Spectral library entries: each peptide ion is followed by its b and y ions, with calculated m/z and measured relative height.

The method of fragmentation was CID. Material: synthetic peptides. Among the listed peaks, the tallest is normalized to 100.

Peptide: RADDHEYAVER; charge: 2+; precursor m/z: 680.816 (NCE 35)
298.133	1	b5²⁺
304.162	1	y2
343.172	17	b3
444.186	2	b7²⁺
452.220	2	y7²⁺
458.199	63	b4
474.267	2	y4
479.704	10	b8²⁺
529.239	4	b9²⁺
567.247	2	y9²⁺
593.760	7	b10²⁺
595.258	3	b5
602.765	6	y10²⁺
637.330	15	y5
724.301	6	b6
766.373	2	y6
887.364	2	b7
903.432	100	y7
958.401	2	b8
1018.459	18	y8
1057.470	2	b9
1133.486	2	y9
1186.512	10	b10
1204.523	3	y10

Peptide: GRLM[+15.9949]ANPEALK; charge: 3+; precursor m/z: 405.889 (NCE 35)
147.113	1	y1
237.628	3	b4²⁺
273.147	9	b5²⁺
279.168	39	y5²⁺
327.214	3	b3
330.168	58	b6²⁺
331.234	33	y3
336.190	4	y6²⁺
371.708	2	y7²⁺
378.695	8	b7²⁺
443.216	3	b8²⁺
460.277	2	y4
474.249	10	b4
478.735	2	b9²⁺
501.768	3	y9²⁺
535.277	4	b10²⁺
545.286	12	b5
557.329	100	y5
659.329	11	b6
671.372	3	y6
742.409	1	y7

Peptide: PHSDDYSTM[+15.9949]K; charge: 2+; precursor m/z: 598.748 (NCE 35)
235.119	64	b2
294.148	5	y2
322.151	4	b3
395.196	4	y3
437.178	13	b4
438.176	4	y7²⁺
452.178	4	b8²⁺
482.228	5	y4
525.695	3	b9²⁺
550.222	79	y9²⁺
552.205	28	b5
645.291	36	y5
715.268	7	b6
760.318	18	y6
802.300	4	b7
875.345	12	y7
962.377	100	y8
1050.383	3	b9
1099.436	1	y9

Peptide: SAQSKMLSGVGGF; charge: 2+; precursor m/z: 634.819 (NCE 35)
223.108	4	y2
280.129	24	y3
379.198	6	y4
417.213	1	b8²⁺
436.219	20	y5
445.724	6	b9²⁺
448.239	2	y9²⁺
491.755	4	y10²⁺
495.258	19	b10²⁺
502.262	4	b5
523.251	40	y6
552.279	78	b12²⁺
555.784	5	y11²⁺
591.303	4	y12²⁺
746.387	35	b7
767.376	2	y8
833.419	34	b8
890.440	14	b9
895.471	4	y9
989.508	100	b10
1046.530	7	b11
1103.551	3	b12

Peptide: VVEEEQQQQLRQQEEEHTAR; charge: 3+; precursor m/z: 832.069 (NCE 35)
328.187	3	b3
347.204	2	y3
457.229	3	b4
484.263	6	y4
564.257	1	y9²⁺
586.272	5	b5
613.305	6	y5
642.308	38	y10²⁺
684.349	3	b11²⁺
698.850	13	y11²⁺
714.330	3	b6
742.348	9	y6
748.379	5	b12²⁺
762.879	19	y12²⁺
812.408	2	b13²⁺
842.389	2	b7
871.390	11	y7
876.929	3	b14²⁺
890.938	19	y14²⁺
941.451	2	b15²⁺
954.967	25	y15²⁺
970.448	4	b8
999.449	5	y8
1005.972	2	b16²⁺
1019.488	36	y16²⁺
1074.501	10	b17²⁺
1084.010	40	y17²⁺
1098.506	4	b9
1125.025	4	b18²⁺
1127.508	6	y9
1148.531	100	y18²⁺
1160.544	4	b19²⁺
1198.065	5	y19²⁺
1211.590	7	b10
1367.691	2	b11

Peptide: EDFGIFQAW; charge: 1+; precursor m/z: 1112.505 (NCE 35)
404.193	4	y3
551.261	11	y4
562.251	6	b5
664.345	6	y5
709.319	11	b6
721.367	3	y6
837.378	29	b7
868.435	9	y7
908.415	100	b8

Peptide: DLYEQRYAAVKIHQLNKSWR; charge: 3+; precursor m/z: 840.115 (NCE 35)
361.198	7	y2
448.230	16	y3
466.259	7	y7²⁺
520.246	5	b8²⁺
534.789	35	y8²⁺
555.764	4	b9²⁺
576.325	12	y4
591.331	30	y9²⁺
605.299	4	b10²⁺
655.378	26	y10²⁺
669.346	4	b11²⁺
690.368	35	y5
704.912	5	y11²⁺
725.888	47	b12²⁺
740.431	5	y12²⁺
775.949	5	y13²⁺
794.418	53	b13²⁺
803.452	88	y6
805.384	19	b6
857.481	9	y14²⁺
858.447	12	b14²⁺
914.989	30	b15²⁺
931.511	79	y7
935.532	4	y15²⁺
968.447	5	b7
972.010	14	b16²⁺
999.561	7	y16²⁺
1036.058	25	b17²⁺
1039.484	14	b8
1064.082	5	y17²⁺
1068.570	100	y8
1079.574	4	b18²⁺
1110.521	30	b9
1145.614	7	y18²⁺
1172.614	19	b19²⁺
1181.654	44	y9
1209.590	70	b10
1309.749	7	y10
1337.685	26	b11
1450.769	18	b12